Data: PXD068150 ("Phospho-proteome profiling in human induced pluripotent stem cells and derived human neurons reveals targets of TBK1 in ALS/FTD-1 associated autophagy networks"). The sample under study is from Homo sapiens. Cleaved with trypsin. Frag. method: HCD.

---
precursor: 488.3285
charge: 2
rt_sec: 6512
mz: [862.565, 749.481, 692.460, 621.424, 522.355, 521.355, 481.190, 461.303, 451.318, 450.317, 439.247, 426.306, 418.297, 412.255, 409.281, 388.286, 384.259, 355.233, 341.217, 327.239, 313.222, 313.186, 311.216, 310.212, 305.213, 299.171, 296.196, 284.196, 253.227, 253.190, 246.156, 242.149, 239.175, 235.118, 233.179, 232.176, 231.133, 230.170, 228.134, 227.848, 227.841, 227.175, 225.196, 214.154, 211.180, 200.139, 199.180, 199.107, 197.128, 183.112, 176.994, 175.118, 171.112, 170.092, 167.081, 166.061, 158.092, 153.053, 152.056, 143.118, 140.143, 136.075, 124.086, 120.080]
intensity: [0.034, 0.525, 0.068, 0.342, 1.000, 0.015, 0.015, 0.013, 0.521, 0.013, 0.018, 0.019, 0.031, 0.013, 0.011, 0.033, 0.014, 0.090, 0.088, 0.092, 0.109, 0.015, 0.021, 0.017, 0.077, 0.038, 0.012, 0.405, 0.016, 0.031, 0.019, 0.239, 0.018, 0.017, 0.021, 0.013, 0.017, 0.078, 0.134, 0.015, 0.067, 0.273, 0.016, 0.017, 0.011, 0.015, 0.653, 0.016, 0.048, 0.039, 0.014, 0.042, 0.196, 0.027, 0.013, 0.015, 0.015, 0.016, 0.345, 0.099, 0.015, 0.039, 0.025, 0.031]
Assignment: ILGAVAK(tmtpro)
Confidence: 95%
Mods: a TMTpro tag on K7 | Molecular formula: C39[13C]7H83N9[15N]2O11 | Monoisotopic mass: 974.6449 Da | Precursor mass error: -2.5 ppm | Share of listed intensity explained: 77% | Bond coverage: 6 of 6 | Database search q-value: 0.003 | Neutral mass: 974.642 Da | Stretches of unproven order: none
Peak assignments: 143.12 [int LG-CO], 171.11 [int LG], 199.18 [a2], 227.18 [b2], 228.13 [int GAV], 242.15 [int LGA], 284.20 [b3], 299.17 [int GAVA], 305.21 [whole tag], 327.24 [a4], 341.22 [int LGAV], 355.23 [b4], 451.32 [y1], 522.36 [y2], 621.42 [y3], 692.46 [y4], 749.48 [y5], 862.57 [y6]